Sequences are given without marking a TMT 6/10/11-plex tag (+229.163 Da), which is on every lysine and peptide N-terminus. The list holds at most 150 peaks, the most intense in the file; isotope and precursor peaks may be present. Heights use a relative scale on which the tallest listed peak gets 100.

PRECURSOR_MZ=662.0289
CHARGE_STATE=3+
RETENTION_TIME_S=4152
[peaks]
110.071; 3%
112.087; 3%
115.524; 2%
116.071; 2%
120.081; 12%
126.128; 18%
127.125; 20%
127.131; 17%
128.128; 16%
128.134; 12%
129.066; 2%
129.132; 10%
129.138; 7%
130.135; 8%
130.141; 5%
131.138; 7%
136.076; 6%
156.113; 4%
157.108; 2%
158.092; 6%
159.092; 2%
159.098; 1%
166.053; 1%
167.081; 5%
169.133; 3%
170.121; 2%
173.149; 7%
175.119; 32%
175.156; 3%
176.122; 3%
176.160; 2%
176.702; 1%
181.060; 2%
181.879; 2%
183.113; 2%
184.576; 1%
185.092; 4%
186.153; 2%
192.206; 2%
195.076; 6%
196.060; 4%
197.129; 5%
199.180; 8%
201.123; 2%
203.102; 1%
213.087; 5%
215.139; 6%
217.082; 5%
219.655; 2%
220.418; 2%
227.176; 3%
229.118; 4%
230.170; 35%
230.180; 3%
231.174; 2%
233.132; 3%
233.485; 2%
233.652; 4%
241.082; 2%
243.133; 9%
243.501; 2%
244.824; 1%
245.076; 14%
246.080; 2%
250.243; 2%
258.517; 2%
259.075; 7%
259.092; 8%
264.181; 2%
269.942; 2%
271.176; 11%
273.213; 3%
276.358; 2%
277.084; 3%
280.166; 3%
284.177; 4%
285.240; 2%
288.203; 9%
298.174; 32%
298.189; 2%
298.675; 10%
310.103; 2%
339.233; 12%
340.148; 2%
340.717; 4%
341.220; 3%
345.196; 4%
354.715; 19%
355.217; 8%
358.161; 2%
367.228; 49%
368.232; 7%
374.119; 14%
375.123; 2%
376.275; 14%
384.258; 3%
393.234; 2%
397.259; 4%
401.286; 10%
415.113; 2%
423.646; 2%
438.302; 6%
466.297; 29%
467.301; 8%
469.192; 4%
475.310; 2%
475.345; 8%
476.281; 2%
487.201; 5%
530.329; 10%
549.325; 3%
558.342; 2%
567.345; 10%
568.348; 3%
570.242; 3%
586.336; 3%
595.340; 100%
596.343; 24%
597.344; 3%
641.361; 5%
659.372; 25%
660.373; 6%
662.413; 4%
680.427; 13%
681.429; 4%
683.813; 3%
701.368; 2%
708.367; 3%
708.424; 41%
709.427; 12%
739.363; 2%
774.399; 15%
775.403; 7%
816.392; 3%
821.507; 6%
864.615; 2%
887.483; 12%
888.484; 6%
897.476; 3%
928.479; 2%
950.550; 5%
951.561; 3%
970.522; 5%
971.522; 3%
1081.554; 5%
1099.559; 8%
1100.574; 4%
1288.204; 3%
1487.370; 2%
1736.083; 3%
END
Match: HVEIIEM(ox)IDEELIR, high, 99%
Elemental formula: C84[13C]4H147N20[15N]O28S | Intensity explained: 78% | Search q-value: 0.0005 | Source protein: Alpha-1,4 glucan phosphorylase (KIW84_011729, A0A9D5BFS4) | Protein positions: 466-479 | Precursor neutral mass: 1983.065 Da
Assignments: {"110.07": "H immonium", "112.09": "R-NH3 immonium", "126.13": "reporter ion", "127.13": "reporter ion", "127.13": "reporter ion", "128.13": "reporter ion", "128.13": "reporter ion", "129.13": "reporter ion", "129.14": "reporter ion", "130.14": "reporter ion", "130.14": "reporter ion", "131.14": "reporter ion", "157.11": "y1-H2O", "158.09": "y1-NH3", "175.12": "y1", "176.12": "y1 isotope", "199.18": "internal II-CO", "201.12": "internal VE-CO", "215.14": "internal EI-CO", "217.08": "internal DE-CO", "227.18": "internal II", "229.12": "internal VE", "230.17": "intact tag", "231.17": "intact tag isotope", "233.65": "b2++", "241.08": "internal EE-H2O", "243.13": "internal EI", "245.08": "internal DE", "246.08": "internal DE isotope", "259.08": "internal EM(ox)-H2O", "259.09": "internal EE", "271.18": "y2-NH3", "277.08": "internal EM(ox)", "288.20": "y2", "298.17": "b3++", "298.68": "b3++ isotope", "339.23": "a1", "340.15": "internal IDE-H2O", "354.72": "b4++", "355.22": "b4++ isotope", "358.16": "internal IDE", "367.23": "b1", "368.23": "b1 isotope", "374.12": "internal DEE", "375.12": "internal DEE isotope", "384.26": "y3-NH3", "401.29": "y3", "438.30": "a2", "466.30": "b2", "467.30": "b2 isotope", "487.20": "internal IDEE", "530.33": "y4", "567.35": "a3", "568.35": "a3 isotope", "595.34": "b3", "596.34": "b3 isotope", "597.34": "b3 2nd isotope", "641.36": "y5-H2O", "659.37": "y5", "660.37": "y5 isotope", "680.43": "a4", "681.43": "a4 isotope", "708.42": "b4", "709.43": "b4 isotope", "774.40": "y6", "775.40": "y6 isotope", "821.51": "b5", "887.48": "y7", "888.48": "y7 isotope", "950.55": "b6", "951.56": "b6 isotope", "970.52": "y8-CH4SO", "971.52": "y8-CH4SO isotope", "1099.56": "y9-CH4SO"}

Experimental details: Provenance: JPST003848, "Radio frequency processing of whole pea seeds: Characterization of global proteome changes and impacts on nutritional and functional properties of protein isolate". Species of origin: Lathyrus oleraceus subsp. oleraceus. Digested with trypsin. Instrument: Q Exactive; fragmentation: HCD.